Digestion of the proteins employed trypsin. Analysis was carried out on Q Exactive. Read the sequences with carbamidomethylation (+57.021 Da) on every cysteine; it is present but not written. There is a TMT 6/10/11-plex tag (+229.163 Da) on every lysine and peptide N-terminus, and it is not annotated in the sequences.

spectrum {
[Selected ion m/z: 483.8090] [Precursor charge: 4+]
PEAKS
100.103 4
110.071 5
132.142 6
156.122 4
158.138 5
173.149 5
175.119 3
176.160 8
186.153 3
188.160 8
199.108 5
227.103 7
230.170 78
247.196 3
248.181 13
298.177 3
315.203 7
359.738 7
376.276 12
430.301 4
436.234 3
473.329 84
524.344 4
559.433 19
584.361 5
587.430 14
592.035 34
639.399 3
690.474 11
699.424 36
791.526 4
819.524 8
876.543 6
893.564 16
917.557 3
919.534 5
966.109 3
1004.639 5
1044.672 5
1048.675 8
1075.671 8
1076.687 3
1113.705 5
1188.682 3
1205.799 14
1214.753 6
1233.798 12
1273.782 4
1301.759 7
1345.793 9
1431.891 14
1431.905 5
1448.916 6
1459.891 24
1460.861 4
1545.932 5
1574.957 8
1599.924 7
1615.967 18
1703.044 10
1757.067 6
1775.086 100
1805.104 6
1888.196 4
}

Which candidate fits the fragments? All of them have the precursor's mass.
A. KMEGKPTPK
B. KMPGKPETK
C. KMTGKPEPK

KMTGKPEPK, option C. Match counts for b and y ions: 7 for A, 5 for B and 12 for C.

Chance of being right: 99%
Labelled peaks:
230.170,whole tag
359.738,b2++
376.276,y1+
473.329,y2+
559.433,a1+
584.361,y3-H2O+
587.430,b1+
690.474,a2+
699.424,y4+
791.526,a3+
819.524,b3+
876.543,b4+
1113.705,y6+
1205.799,a5+
1214.753,y7+
1233.798,b5+
1345.793,y8+
1431.891,a7+
1459.891,b7+